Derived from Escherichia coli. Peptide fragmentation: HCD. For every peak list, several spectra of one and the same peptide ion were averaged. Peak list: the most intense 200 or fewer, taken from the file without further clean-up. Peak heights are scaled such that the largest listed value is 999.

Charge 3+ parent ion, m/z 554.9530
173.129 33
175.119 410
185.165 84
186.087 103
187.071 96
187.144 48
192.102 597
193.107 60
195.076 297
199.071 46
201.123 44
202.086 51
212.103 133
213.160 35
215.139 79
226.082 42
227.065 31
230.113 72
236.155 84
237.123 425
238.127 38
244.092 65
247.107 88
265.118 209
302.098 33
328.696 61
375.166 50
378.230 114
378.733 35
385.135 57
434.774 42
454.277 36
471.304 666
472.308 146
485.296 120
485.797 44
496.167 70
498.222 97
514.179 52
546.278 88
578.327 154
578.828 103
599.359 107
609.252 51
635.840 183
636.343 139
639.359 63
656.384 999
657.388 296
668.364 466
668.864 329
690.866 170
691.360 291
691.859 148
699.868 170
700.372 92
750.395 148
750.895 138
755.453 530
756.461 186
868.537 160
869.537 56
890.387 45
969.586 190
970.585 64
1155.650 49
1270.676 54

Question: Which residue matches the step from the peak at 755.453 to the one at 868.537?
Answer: The spacing comes out at 113.084. That corresponds to leucine or isoleucine (L/I), residue mass 113.084.

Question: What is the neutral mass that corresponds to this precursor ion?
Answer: The value is 1661.837 Da, the product of (m/z − 1.00728) and 3.

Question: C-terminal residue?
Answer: Arginine, R.

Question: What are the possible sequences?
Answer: YTQDGETLVGQPAKR
Certainty: 0.99
Could also be: n/a

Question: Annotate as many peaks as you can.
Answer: 175.119 is y1 | 185.165 is int. LV-CO | 186.087 is int. GQ | 187.071 is int. GE | 187.144 is int. TL-CO | 212.103 is int. TQ-H2O | 213.160 is int. LV | 215.139 is int. TL | 230.113 is int. TQ | 236.155 is y4^2+ | 237.123 is a2 | 238.127 is a2 M+1 | 244.092 is int. QD | 247.107 is b2-H2O | 265.118 is b2 | 302.098 is int. DGE | 328.696 is y6^2+ | 375.166 is b3-H2O | 378.230 is y7^2+ | 378.733 is y7^2+ M+1 | 434.774 is y8^2+ | 454.277 is y4-NH3 | 471.304 is y4 | 472.308 is y4 M+1 | 485.296 is y9^2+ | 485.797 is y9^2+ M+1 | 578.327 is y11^2+ | 578.828 is y11^2+ M+1 | 599.359 is y5 | 635.840 is y12^2+ | 636.343 is y12^2+ M+1 | 639.359 is y6-NH3 | 656.384 is y6 | 657.388 is y6 M+1 | 690.866 is y13-H2O^2+ | 691.360 is y13-NH3^2+ | 691.859 is y13-NH3^2+ M+1 | 699.868 is y13^2+ | 700.372 is y13^2+ M+1 | 750.395 is y14^2+ | 750.895 is y14^2+ M+1 | 755.453 is y7 | 756.461 is y7 M+1 | 868.537 is y8 | 869.537 is y8 M+1 | 890.387 is b8-H2O | 969.586 is y9 | 970.585 is y9 M+1 | 1155.650 is y11 | 1270.676 is y12